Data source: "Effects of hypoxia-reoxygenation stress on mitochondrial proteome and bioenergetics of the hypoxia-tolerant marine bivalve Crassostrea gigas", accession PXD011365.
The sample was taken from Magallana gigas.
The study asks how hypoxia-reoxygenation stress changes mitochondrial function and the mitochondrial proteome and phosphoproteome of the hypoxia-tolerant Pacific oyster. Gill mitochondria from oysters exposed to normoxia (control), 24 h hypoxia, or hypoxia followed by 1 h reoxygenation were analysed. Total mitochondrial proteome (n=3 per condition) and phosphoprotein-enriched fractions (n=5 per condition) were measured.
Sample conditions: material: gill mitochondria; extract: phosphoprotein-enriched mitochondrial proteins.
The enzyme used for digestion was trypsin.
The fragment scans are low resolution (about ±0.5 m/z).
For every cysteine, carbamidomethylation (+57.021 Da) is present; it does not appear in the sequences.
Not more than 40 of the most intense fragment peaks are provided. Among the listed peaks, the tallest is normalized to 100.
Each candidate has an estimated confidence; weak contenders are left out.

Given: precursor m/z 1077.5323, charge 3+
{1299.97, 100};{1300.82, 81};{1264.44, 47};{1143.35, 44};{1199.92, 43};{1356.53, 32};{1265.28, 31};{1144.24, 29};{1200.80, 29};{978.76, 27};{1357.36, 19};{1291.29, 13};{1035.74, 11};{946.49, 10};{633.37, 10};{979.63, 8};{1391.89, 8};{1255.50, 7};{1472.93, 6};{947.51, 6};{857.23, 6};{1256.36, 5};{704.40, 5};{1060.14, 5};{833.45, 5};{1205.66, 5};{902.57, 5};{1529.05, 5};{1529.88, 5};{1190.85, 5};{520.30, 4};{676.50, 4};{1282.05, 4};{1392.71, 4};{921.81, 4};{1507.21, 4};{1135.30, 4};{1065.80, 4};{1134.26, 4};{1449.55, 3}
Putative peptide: AFDDAIAELDTLNEESYKDSTLIM(+15.99)QLLR (prob. 99%)
Calculated monoisotopic mass: 3229.5700 Da
Explained intensity: 59%
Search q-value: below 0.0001
Precursor neutral mass: 3229.575 Da
Residues whose order the peaks leave open: A1-D3, D10-L12, E15-K18, D19-T21, M24-L27
Peak identities: 520.30 (b5), 633.37 (b6), 676.50 (y5), 704.40 (b7), 833.45 (b8), 857.23 (y14++), 902.57 (y7), 921.81 (y15++), 946.49 (b9), 947.51 (b9 isotope), 978.76 (y16++), 1134.26 (y19-H2O++), 1143.35 (y19++), 1190.85 (y20-H2O++), 1199.92 (y20++), 1205.66 (y10), 1264.44 (y21++), 1299.97 (y22++), 1356.53 (y23++), 1391.89 (y24++), 1449.55 (y25++), 1529.05 (b27++)